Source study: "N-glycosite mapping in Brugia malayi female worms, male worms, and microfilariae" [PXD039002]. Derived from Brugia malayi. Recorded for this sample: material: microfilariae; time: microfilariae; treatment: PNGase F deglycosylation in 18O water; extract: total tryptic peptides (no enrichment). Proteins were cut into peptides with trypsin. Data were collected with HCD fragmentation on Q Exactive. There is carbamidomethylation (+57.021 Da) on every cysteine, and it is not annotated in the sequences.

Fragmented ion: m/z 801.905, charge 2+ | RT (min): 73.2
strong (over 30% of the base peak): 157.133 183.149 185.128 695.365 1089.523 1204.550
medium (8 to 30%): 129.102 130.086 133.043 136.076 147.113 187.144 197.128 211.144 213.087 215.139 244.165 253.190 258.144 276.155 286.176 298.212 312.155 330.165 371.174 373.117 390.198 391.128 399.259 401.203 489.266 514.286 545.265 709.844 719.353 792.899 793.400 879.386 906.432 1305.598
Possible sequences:
1. IALTDPICTEVNEK (high)
Mods: only the fixed ones
Elemental formula: C68H115N17O25S
Explained intensity: 90%
Observed mass: 1601.795 Da
Order not shown by the fragments: I1-A2, P6-I7, T9-E10
Identified fragments: 147.113 = y(1) +K, 276.155 = y(2) +E, 390.198 = y(3) +N, 489.266 = y(4) +V, 719.353 = y(6) +TE, 879.386 = y(7) +C, 1089.523 = y(9) +PI, 545.265 = y(9)²⁺, 1204.550 = y(10) +D, 1305.598 = y(11) +T, 709.844 = y(12)²⁺ +L, 185.128 = b(2) +IA, 298.212 = b(3) +L, 399.259 = b(4) +T, 514.286 = b(5) +D, 129.102 = y(1)-H2O, 130.086 = y(1)-NH3, 258.144 = y(2)-H2O, 157.133 = a(2), 792.899 = prec-H2O²⁺, 183.149 = internal PI-CO, 187.144 = internal LT-CO, 197.128 = internal LT-H2O, 211.144 = internal PI, 213.087 = internal DP, 215.139 = internal LT, 286.176 = internal ALT, 312.155 = internal LTD-H2O, 330.165 = internal LTD, 371.174 = internal PIC, 373.117 = internal CTE-H2O, 391.128 = internal CTE, 401.203 = internal ALTD, 133.043 = Imm-C(cam), 793.400 = prec-H2O²⁺ M+1